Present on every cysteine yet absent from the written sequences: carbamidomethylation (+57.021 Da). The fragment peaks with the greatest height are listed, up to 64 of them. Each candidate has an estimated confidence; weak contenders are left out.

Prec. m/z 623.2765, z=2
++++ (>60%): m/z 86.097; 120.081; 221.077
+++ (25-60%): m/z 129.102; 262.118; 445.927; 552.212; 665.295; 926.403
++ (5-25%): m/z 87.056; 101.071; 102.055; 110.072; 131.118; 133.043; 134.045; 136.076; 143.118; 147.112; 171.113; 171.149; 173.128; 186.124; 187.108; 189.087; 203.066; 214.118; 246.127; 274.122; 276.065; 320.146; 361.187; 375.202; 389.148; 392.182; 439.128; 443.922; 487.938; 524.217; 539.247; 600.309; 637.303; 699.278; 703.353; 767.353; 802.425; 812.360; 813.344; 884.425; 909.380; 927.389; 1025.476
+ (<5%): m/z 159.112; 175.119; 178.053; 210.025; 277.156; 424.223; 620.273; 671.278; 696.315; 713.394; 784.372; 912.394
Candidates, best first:
#1 ICDYLFNVSD (99%)
Calculated mass: 1244.5383 Da | Explained intensity: 75% | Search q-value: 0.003 | Protein: Double-stranded RNA-specific adenosine deaminase (ADAR, P55265) | Position in protein: 303-312
Fragment matches: 86.097 is imm(L/I); 87.056 is imm(N); 120.081 is imm(F); 133.043 is imm(C(cam)); 134.045 is y1; 136.076 is imm(Y); 159.112 is int(VS-CO); 186.124 is int(NV-CO); 187.108 is int(VS); 203.066 is y2-H2O; 214.118 is int(NV); 221.077 is y2; 246.127 is a2; 262.118 is int(FN); 274.122 is b2; 276.065 is int(CD); 277.156 is int(YL); 320.146 is y3; 361.187 is int(FNV); 375.202 is int(LFN); 389.148 is b3; 392.182 is int(DYL); 424.223 is int(YLF); 439.128 is int(CDY); 524.217 is a4; 539.247 is int(DYLF); 552.212 is b4; 637.303 is a5; 665.295 is b5; 784.372 is a6; 812.360 is b6; 909.380 is b7-NH3; 926.403 is b7; 1025.476 is b8

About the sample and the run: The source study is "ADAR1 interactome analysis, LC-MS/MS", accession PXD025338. The sample under study is from Homo sapiens. Transduced HEK-293T cells lysed in 1% NP-40; anti-FLAG or anti-MYC immunoprecipitation, urea wash and 8 M urea elution; LC-MS/MS on Q Exactive, searched as human isoforms database. Sample conditions: strain: HEK-293T; material: cells. enzyme=trypsin. Instrument and fragmentation method: Q Exactive, HCD.